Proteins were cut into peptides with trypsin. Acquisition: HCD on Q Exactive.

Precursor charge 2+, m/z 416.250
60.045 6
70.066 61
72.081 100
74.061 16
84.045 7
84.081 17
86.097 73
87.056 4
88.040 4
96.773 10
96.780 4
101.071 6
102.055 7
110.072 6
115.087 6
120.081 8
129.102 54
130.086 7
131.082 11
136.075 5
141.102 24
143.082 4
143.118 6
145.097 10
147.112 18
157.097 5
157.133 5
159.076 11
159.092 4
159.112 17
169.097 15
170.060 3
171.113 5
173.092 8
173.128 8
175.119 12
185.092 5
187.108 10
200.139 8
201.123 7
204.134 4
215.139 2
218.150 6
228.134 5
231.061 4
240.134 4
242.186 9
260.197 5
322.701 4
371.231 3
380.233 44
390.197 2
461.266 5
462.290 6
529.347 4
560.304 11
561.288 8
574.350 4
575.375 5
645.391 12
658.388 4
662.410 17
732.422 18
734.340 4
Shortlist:
  VSALNSLK [near certain, 99%]
Chemical formula: C36H66N10O12
Explained intensity: 48%
Bonds covered: 6 of 7
Cleavage: one end was not made by the enzyme
Peak assignments:
m/z 60.045: immonium S
m/z 72.081: immonium V
m/z 84.081: immonium K-NH3
m/z 86.097: immonium L/I
m/z 87.056: immonium N
m/z 129.102: y1-H2O
m/z 130.086: y1-NH3
m/z 147.112: y1
m/z 159.112: a2
m/z 169.097: b2-H2O
m/z 187.108: b2
m/z 240.134: b3-H2O
m/z 242.186: y2-H2O
m/z 260.197: y2
m/z 371.231: b4
m/z 461.266: y4
m/z 574.350: y5
m/z 645.391: y6
m/z 732.422: y7